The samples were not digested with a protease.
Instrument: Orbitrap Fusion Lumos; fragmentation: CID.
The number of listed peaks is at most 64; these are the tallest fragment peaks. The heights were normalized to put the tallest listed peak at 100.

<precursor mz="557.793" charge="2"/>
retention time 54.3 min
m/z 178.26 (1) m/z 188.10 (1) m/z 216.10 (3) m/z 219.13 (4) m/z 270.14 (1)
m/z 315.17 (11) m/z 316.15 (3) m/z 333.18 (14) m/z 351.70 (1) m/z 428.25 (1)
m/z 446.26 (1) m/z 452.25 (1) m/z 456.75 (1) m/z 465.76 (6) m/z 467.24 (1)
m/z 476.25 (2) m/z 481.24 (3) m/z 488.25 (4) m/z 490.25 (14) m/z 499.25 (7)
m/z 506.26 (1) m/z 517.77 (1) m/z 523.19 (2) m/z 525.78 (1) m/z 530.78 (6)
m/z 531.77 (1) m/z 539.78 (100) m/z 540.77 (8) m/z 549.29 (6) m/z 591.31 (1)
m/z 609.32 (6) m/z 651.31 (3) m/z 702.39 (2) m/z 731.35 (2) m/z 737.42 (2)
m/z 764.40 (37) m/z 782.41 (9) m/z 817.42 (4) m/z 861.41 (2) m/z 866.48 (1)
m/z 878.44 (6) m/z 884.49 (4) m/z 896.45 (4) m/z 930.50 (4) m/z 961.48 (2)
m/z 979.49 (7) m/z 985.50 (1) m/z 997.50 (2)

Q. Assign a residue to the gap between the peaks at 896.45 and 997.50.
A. With a residue mass of 101.05, threonine (T) matches the gap of 101.05.

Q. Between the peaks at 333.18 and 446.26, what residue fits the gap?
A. The spacing comes out at 113.08. That corresponds to leucine or isoleucine (L/I), residue mass 113.08.

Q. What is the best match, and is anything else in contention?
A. ETFKYINTV, 0.99

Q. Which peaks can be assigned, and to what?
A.
188.10 → int(NT-CO)
216.10 → int(NT)
219.13 → y2
315.17 → y3-H2O
316.15 → y3-NH3
333.18 → y3
428.25 → y4-H2O
446.26 → y4
488.25 → b4-H2O
490.25 → b8-H2O^2
499.25 → b8^2
506.26 → b4
591.31 → y5-H2O
609.32 → y5
651.31 → b5-H2O
737.42 → y6
764.40 → b6-H2O
782.41 → b6
866.48 → y7-H2O
878.44 → b7-H2O
884.49 → y7
896.45 → b7
979.49 → b8-H2O
997.50 → b8

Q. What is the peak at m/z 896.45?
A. Ion: b7. m/z: 896.45. Corresponds to the first 7 residues (ETFKYIN), charge 1+.